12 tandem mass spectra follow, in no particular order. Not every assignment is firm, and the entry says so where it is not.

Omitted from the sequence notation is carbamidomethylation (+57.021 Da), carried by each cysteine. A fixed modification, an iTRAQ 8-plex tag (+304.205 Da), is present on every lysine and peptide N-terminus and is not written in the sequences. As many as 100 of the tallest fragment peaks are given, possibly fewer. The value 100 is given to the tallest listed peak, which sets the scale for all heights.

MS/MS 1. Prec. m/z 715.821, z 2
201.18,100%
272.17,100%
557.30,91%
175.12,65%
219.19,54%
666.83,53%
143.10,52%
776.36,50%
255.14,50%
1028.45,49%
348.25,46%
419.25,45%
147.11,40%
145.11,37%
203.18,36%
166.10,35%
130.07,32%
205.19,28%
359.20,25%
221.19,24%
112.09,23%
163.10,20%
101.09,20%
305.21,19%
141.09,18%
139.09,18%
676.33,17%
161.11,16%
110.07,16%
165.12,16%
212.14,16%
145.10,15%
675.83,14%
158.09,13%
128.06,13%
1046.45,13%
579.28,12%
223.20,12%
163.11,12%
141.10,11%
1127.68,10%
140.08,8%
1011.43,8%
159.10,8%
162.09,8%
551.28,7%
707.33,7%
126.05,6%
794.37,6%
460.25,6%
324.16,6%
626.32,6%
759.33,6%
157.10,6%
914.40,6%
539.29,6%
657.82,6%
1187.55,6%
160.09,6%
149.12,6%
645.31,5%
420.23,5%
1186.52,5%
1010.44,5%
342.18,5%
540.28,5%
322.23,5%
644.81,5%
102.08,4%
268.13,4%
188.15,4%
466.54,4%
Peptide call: NCQS[+79.9663]PTSPR
Chance of being right: 99%
Fragment annotation:
m/z 112.09: immonium R-17
m/z 158.09: y1-17
m/z 175.12: y1
m/z 255.14: y2-17
m/z 272.17: y2
m/z 342.18: y3-17
m/z 359.20: y3
m/z 419.25: b1
m/z 460.25: y4
m/z 539.29: y5-18
m/z 540.28: y5-17
m/z 551.28: a2
m/z 557.30: y5
m/z 579.28: b2
m/z 626.32: y6-98
m/z 666.83: precursor-98(2+)
m/z 707.33: b3
m/z 776.36: b4-98
m/z 914.40: y8-98

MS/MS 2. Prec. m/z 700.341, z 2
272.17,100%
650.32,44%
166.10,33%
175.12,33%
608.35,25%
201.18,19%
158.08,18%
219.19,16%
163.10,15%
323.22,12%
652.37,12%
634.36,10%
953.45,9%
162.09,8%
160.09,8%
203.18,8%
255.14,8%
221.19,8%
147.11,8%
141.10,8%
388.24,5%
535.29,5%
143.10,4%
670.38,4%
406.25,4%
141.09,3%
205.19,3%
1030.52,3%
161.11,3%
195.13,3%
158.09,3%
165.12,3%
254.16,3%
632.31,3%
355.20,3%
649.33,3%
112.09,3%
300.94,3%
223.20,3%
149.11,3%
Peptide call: TEDPVTT[+79.9663]PR
Chance of being right: 90%
Fragment annotation:
m/z 112.09: immonium R-17
m/z 158.09: y1-17
m/z 175.12: y1
m/z 255.14: y2-17
m/z 272.17: y2
m/z 355.20: y3-98
m/z 632.31: b3-18
m/z 650.32: b3
m/z 652.37: y6-98
m/z 1030.52: b7-98

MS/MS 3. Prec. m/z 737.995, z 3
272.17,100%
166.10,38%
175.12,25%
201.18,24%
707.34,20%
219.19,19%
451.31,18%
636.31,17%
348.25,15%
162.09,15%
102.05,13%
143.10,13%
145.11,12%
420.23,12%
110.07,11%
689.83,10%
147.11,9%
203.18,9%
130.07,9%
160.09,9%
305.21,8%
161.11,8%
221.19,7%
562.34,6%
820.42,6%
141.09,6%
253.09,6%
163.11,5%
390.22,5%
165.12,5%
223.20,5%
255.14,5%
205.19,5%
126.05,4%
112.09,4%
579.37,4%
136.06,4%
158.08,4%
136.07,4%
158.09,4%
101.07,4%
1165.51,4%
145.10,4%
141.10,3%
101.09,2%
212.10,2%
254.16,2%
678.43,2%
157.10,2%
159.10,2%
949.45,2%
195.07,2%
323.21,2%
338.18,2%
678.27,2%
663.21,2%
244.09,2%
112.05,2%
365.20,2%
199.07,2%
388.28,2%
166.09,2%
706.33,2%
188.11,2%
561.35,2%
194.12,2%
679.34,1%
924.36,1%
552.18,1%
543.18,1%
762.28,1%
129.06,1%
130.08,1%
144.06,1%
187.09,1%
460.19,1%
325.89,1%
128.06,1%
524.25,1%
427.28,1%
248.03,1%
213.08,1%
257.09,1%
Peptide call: DTDAIET[+79.9663]DISNEHDPR
Chance of being right: 60%
Other contenders: DTDAIETDIS[+79.9663]NEHDPR, 40%
Positional isomers that this scan does not fully resolve.
Fragment annotation for the leading candidate:
m/z 102.05: immonium E
m/z 110.07: immonium H
m/z 112.09: immonium R-17
m/z 158.09: y1-17
m/z 175.12: y1
m/z 254.16: y2-18
m/z 255.14: y2-17
m/z 272.17: y2
m/z 420.23: b1
m/z 524.25: y4
m/z 636.31: b3
m/z 679.34: a4
m/z 707.34: b4
m/z 820.42: b5
m/z 949.45: y8-18
m/z 1165.51: y10-98

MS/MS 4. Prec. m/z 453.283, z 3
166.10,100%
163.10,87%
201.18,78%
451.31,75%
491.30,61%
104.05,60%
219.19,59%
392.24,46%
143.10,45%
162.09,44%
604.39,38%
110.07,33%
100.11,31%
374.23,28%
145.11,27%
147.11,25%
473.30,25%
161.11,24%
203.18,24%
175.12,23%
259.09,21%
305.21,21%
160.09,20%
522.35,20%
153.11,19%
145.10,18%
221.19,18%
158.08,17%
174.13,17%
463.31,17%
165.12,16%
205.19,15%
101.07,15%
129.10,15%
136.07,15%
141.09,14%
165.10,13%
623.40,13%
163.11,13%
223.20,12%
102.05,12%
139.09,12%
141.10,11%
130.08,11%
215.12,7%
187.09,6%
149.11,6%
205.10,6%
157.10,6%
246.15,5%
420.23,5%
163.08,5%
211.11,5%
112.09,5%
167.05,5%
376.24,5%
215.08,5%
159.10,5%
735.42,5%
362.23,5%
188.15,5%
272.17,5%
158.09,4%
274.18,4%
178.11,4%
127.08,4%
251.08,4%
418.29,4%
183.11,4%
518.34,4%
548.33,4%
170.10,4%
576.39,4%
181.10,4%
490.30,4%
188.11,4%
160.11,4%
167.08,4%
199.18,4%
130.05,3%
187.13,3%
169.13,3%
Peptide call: SVIMTAK
Chance of being right: 98%
Fragment annotation:
m/z 104.05: immonium M
m/z 305.21: intact tag
m/z 392.24: b1
m/z 451.31: y1
m/z 463.31: a2
m/z 473.30: b2-18
m/z 491.30: b2
m/z 522.35: y2
m/z 576.39: a3
m/z 604.39: b3
m/z 623.40: y3

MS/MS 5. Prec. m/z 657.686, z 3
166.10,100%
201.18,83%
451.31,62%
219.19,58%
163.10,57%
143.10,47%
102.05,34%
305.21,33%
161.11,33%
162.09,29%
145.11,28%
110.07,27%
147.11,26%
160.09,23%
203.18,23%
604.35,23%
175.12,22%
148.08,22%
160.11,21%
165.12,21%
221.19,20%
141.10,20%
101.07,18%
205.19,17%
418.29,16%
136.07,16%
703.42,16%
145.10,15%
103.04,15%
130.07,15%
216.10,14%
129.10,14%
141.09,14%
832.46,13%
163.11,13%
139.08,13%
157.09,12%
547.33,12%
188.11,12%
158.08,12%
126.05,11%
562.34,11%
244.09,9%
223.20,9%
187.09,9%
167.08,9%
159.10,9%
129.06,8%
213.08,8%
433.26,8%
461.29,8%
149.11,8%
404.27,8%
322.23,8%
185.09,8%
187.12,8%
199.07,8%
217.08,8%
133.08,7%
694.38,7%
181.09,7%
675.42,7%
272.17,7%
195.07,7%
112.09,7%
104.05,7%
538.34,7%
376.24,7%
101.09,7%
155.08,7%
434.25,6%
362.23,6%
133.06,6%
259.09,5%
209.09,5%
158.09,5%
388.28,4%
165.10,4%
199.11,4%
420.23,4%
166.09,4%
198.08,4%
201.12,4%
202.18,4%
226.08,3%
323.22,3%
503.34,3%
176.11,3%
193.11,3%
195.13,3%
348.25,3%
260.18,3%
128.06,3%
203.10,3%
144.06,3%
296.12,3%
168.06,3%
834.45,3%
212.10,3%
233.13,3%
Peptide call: LEGVETTNEDQK
Chance of being right: 90%
Fragment annotation:
m/z 101.07: immonium Q
m/z 102.05: immonium E
m/z 305.21: intact tag
m/z 418.29: b1
m/z 451.31: y1
m/z 547.33: b2
m/z 562.34: y2-17
m/z 604.35: b3
m/z 675.42: a4
m/z 703.42: b4
m/z 832.46: b5

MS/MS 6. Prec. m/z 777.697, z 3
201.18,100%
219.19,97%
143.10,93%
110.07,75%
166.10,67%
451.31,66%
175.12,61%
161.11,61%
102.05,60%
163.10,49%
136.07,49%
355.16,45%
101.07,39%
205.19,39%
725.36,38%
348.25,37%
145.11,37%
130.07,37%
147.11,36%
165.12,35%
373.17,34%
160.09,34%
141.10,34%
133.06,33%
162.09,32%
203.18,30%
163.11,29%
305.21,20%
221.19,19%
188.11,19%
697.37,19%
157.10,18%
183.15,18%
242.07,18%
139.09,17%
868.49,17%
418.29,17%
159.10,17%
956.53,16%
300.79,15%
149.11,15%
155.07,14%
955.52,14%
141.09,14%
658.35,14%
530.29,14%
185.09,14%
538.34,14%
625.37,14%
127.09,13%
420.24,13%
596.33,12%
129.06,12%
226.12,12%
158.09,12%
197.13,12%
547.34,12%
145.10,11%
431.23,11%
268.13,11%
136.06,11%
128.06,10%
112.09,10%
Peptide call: GSFEPS[+79.9663]EEESPLQVQQR
Chance of being right: 85%
Other contenders: GSFEPSEEES[+79.9663]PLQVQQR, 5%
Positional isomers that this scan does not fully resolve.
Fragment annotation for the leading candidate:
m/z 101.07: immonium Q
m/z 102.05: immonium E
m/z 112.09: immonium R-17
m/z 158.09: y1-17
m/z 175.12: y1
m/z 431.23: y3
m/z 530.29: y4
m/z 596.33: b3
m/z 658.35: y5
m/z 725.36: b4
m/z 868.49: y7
m/z 955.52: y8

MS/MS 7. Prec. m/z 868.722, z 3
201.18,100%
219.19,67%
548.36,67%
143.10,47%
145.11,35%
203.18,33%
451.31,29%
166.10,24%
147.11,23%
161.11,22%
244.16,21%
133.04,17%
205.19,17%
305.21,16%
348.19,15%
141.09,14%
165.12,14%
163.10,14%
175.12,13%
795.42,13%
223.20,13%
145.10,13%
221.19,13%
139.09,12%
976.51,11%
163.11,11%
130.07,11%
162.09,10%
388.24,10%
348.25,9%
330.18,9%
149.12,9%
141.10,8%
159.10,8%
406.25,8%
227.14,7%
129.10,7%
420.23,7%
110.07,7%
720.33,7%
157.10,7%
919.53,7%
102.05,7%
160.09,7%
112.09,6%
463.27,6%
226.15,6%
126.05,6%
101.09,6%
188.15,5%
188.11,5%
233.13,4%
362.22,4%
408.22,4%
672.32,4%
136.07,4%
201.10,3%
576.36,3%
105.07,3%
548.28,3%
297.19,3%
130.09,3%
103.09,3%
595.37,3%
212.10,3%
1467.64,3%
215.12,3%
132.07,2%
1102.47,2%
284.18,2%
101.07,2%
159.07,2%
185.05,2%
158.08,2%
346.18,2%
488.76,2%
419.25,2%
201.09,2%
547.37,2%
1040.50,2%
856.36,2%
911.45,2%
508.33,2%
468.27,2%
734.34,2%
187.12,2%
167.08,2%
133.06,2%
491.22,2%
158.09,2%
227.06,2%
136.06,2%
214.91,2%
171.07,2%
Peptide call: TGLREDCFS[+79.9663]DEDSCPK
Chance of being right: 90%
Fragment annotation:
m/z 102.05: immonium E
m/z 112.09: immonium R-17
m/z 133.04: immonium C(cam)
m/z 305.21: intact tag
m/z 346.18: y3-17(2+)
m/z 406.25: b1
m/z 451.31: y1
m/z 463.27: b2
m/z 488.76: b6(2+)
m/z 548.36: y2
m/z 576.36: b3
m/z 734.34: b10-98(2+)
m/z 795.42: y4
m/z 856.36: b12-98(2+)
m/z 976.51: b6

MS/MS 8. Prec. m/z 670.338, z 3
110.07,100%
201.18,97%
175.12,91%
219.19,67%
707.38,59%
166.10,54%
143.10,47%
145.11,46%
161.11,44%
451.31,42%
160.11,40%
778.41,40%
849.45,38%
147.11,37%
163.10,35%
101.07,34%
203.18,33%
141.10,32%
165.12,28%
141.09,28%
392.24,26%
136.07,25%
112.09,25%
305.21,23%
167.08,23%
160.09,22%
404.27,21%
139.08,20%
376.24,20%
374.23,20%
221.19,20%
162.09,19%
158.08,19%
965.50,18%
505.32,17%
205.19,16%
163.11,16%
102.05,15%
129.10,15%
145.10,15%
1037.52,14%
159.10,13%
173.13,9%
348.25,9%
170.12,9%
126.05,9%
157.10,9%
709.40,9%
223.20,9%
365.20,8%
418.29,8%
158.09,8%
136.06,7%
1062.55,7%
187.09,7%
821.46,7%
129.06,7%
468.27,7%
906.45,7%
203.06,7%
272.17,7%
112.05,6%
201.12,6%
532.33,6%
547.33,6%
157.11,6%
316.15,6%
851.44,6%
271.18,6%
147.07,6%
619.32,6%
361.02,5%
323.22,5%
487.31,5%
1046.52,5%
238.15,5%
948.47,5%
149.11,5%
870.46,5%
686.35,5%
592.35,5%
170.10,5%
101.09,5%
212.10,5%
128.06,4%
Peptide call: SLSDAAPPLS[+79.9663]PERER
Chance of being right: 99%
Fragment annotation:
m/z 102.05: immonium E
m/z 112.09: immonium R-17
m/z 157.11: y1-18
m/z 158.09: y1-17
m/z 175.12: y1
m/z 392.24: b1
m/z 487.31: b2-18
m/z 505.32: b2
m/z 592.35: b3
m/z 686.35: y5
m/z 707.38: b4
m/z 778.41: b5
m/z 821.46: a6
m/z 849.45: b6
m/z 965.50: y8-98
m/z 1062.55: y9-98

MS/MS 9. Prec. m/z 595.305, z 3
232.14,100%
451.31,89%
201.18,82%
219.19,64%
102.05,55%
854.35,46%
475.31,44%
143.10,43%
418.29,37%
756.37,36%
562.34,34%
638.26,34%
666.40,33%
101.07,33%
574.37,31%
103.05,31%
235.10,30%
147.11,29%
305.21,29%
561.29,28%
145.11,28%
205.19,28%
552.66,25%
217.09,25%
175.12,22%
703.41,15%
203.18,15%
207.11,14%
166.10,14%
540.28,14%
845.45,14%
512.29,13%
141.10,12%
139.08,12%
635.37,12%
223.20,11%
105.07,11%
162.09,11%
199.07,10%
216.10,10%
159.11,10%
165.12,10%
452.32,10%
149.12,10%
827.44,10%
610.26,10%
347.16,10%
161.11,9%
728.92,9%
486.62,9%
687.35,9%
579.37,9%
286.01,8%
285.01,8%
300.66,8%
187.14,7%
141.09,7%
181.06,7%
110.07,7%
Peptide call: LGVEFDEETLDGR
Chance of being right: 90%
Fragment annotation:
m/z 102.05: immonium E
m/z 175.12: y1
m/z 232.14: y2
m/z 305.21: intact tag
m/z 347.16: y3
m/z 418.29: b1
m/z 475.31: b2
m/z 561.29: y5
m/z 574.37: b3
m/z 703.41: b4

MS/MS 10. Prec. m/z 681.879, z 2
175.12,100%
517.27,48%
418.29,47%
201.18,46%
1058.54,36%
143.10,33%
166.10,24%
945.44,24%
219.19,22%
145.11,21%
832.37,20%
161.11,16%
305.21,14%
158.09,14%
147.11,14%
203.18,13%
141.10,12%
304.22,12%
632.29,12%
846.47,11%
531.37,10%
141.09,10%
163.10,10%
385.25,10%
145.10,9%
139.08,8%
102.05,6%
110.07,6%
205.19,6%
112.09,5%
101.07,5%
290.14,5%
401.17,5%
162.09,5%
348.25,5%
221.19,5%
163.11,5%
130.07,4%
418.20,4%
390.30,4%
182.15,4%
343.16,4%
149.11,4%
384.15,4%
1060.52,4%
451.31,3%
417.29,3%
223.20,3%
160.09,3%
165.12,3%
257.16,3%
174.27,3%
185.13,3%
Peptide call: LIAEDVQDR
Chance of being right: 99%
Fragment annotation:
m/z 101.07: immonium Q
m/z 102.05: immonium E
m/z 112.09: immonium R-17
m/z 158.09: y1-17
m/z 175.12: y1
m/z 290.14: y2
m/z 343.16: int. DVQ
m/z 390.30: a1
m/z 401.17: y3-17
m/z 418.20: y3
m/z 418.29: b1
m/z 517.27: y4
m/z 531.37: b2
m/z 632.29: y5
m/z 832.37: y7

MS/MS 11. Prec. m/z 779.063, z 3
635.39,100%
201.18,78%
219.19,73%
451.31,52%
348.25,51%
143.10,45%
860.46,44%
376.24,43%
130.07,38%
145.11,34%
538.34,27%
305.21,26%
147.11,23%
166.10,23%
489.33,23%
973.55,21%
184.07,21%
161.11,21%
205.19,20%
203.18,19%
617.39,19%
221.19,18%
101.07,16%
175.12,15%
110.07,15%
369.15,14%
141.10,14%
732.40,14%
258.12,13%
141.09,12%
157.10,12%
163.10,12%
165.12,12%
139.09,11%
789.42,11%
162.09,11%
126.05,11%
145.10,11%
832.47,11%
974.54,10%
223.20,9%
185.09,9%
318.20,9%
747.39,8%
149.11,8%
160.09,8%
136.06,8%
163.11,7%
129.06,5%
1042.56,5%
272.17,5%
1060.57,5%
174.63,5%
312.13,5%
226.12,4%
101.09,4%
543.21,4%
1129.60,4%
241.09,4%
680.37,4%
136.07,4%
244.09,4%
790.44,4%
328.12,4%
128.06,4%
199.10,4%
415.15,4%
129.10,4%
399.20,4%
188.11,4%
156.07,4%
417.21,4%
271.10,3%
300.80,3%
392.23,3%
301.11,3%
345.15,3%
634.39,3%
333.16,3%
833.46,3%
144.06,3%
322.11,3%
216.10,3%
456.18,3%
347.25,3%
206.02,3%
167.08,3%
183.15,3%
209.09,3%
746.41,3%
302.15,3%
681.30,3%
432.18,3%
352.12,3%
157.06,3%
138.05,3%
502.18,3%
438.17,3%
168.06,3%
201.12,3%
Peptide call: ALQDGALSSSGS[+79.9663]GGQPSK
Chance of being right: 50%
Other contenders: ALQDGALSSS[+79.9663]GSGGQPSK, 20%; ALQDGALSS[+79.9663]SGSGGQPSK, 20%
Positional isomers that this scan does not fully resolve.
Fragment annotation for the leading candidate:
m/z 101.07: immonium Q
m/z 244.09: int. DGA
m/z 301.11: int. QDG
m/z 305.21: intact tag
m/z 318.20: y3(2+)
m/z 348.25: a1
m/z 376.24: b1
m/z 451.31: y1
m/z 489.33: b2
m/z 538.34: y2
m/z 617.39: b3
m/z 635.39: y3
m/z 732.40: b4
m/z 789.42: b5
m/z 832.47: a6
m/z 860.46: b6
m/z 973.55: b7
m/z 1042.56: b8-18
m/z 1060.57: b8
m/z 1129.60: b9-18

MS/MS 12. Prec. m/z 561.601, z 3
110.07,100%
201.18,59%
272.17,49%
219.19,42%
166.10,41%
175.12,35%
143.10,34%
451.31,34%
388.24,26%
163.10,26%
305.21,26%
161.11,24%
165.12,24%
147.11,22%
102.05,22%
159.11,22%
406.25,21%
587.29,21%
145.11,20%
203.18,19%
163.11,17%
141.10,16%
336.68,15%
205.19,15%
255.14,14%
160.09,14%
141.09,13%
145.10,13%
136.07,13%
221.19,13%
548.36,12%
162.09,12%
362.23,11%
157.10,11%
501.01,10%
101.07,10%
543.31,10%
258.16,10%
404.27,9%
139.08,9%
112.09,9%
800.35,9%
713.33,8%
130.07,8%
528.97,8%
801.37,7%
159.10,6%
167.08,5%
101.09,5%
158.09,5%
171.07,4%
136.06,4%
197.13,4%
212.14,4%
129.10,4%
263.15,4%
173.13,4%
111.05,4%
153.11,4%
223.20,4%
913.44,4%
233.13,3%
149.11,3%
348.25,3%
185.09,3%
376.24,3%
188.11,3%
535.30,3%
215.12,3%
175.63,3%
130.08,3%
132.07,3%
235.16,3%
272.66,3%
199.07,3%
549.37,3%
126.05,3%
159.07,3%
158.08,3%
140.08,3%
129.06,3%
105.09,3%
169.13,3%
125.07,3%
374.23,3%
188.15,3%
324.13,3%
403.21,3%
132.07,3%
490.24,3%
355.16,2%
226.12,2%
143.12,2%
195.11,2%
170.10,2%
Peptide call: THELSGS[+79.9663]PSMPR
Chance of being right: 90%
Other contenders: THELS[+79.9663]GSPSMPR, 10%
Positional isomers that this scan does not fully resolve.
Fragment annotation for the leading candidate:
m/z 102.05: immonium E
m/z 110.07: immonium H
m/z 112.09: immonium R-17
m/z 158.09: y1-17
m/z 175.12: y1
m/z 255.14: y2-17
m/z 263.15: b2-18(2+)
m/z 272.17: y2
m/z 336.68: b3(2+)
m/z 403.21: y3
m/z 406.25: b1
m/z 490.24: y4
m/z 543.31: b2
m/z 587.29: y5
m/z 713.33: y7-98
m/z 800.35: y8-98
m/z 913.44: y9-98

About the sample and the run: Sample origin: Drosophila melanogaster. Recorded for this sample: material: male reproductive system (testis, accessory gland, ejaculatory duct, ejaculatory bulb); extract: TiO2 phosphopeptide enrichment; mixed conditions: Wolbachia wMel-infected and uninfected males, 3 replicates each. Digestion: trypsin. The instrument was Q Exactive HF, and the fragmentation method was HCD.